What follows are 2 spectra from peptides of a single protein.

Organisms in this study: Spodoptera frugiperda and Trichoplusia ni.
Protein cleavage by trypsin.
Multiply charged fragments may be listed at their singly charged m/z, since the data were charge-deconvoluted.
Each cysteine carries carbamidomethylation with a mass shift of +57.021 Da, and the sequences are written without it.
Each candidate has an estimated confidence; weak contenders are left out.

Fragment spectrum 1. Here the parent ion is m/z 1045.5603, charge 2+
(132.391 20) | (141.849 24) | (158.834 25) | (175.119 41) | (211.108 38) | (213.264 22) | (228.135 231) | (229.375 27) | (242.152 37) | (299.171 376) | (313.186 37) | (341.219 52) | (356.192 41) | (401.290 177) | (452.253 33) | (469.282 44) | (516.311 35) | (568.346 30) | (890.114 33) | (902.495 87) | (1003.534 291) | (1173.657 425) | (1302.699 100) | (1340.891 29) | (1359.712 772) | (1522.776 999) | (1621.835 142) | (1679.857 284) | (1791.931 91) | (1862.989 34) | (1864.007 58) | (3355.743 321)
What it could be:
#1 VQALGVYGEGLTGSLEDLLR [95%]
Assignments: 175.12 [y1] | 211.11 [b2-NH3] | 228.14 [b2] | 242.15 [internal ALG] | 299.17 [b3] | 313.19 [internal QAL] | 341.22 [internal ALGV] | 401.29 [y3] | 452.25 [b5-NH3] | 469.28 [b5] | 516.31 [y4] | 568.35 [b6] | 902.50 [y8] | 1003.53 [y9] | 1173.66 [y11] | 1302.70 [y12] | 1359.71 [y13] | 1522.78 [y14] | 1621.84 [y15] | 1791.93 [y17] | 1862.99 [y18] | 1864.01 [y18 13C]

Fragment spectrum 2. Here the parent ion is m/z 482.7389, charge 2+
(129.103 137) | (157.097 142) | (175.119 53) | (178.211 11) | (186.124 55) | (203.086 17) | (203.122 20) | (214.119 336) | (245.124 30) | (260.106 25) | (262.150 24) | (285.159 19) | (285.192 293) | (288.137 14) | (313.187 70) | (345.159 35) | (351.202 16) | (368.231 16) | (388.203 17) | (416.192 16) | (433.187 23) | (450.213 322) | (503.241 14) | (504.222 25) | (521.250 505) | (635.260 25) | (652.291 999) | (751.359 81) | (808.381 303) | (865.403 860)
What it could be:
#1 VGGVMAGMSR [99%]
Assignments: 129.10 [a2] | 157.10 [b2] | 175.12 [y1] | 186.12 [a3] | 203.09 [internal MA] | 214.12 [b3] | 245.12 [y2-NH3] | 260.11 [internal MAG] | 262.15 [y2] | 285.19 [a4] | 288.14 [internal GVM] | 313.19 [b4] | 345.16 [internal GGVM] | 433.19 [y4-NH3] | 450.21 [y4] | 503.24 [y5-H2O] | 504.22 [y5-NH3] | 521.25 [y5] | 635.26 [y6-NH3] | 652.29 [y6] | 751.36 [y7] | 808.38 [y8] | 865.40 [y9]

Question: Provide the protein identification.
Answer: Aminopeptidase W07G4.4 (LOC113506144, A0A7E5WVD4, Trichoplusia ni).

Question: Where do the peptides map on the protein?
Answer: VQALGVYGEGLTGSLEDLLR (149-168), VGGVMAGMSR (276-285).

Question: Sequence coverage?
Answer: 30 out of 510 residues (6%).